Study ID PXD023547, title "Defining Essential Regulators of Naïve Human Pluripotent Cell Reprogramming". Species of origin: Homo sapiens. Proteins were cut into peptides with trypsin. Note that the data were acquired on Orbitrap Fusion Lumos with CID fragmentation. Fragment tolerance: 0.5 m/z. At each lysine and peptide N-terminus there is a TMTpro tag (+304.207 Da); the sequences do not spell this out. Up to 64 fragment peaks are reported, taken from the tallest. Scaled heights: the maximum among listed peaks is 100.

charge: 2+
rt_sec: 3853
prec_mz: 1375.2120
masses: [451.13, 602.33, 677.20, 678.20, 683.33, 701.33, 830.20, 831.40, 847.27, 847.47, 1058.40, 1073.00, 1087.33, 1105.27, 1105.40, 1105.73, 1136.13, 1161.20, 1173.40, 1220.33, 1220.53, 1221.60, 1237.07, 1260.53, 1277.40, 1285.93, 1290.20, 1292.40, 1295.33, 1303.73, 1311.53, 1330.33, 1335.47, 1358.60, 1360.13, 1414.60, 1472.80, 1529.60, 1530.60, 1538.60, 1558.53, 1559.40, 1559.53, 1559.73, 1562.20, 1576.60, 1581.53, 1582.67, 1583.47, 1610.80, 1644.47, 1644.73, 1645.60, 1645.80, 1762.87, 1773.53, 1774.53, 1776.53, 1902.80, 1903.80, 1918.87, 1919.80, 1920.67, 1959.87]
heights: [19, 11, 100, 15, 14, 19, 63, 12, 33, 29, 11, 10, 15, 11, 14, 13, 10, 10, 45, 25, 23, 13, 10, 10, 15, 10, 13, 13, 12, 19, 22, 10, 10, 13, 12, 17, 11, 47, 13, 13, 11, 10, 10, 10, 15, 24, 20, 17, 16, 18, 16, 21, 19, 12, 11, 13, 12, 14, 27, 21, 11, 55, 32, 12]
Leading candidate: PVTVEPMDQLDDEEGLPEK
Confidence: 99%
Modifications: only the fixed ones | Formula: C107[13C]14H195N23[15N]4O42S | Monoisotopic mass: 2748.4025 Da | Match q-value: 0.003 | Protein match: Non-POU domain-containing octamer-binding protein (NONO, Q15233) | Organism: Homo sapiens | Stretches of unproven order: P1-T3, P6-M7, Q9-L10, P17-E18
Peaks accounted for:
- y3, 677.20
- b5, 830.20
- y14, 1919.80
- b11, 1529.60
- b8, 1173.40
- y5, 847.27
- y14 iso1, 1920.67
- b14, 1902.80
- y8, 1220.33
- y11, 1576.60
- b12, 1644.73
- b14 iso1, 1903.80
- b4, 701.33
- b12 iso1, 1645.60
- y1, 451.13
- b10, 1414.60
- y7-H2O, 1087.33
- y3 iso1, 678.20
- b4-H2O, 683.33
- y7, 1105.40
- b13, 1773.53
- b11 iso1, 1530.60
- b15, 1959.87
- b13 iso1, 1774.53
- b3, 602.33
- b7, 1058.40
- y11-H2O, 1558.53
- y9, 1335.47
- y11-H2O iso1, 1559.40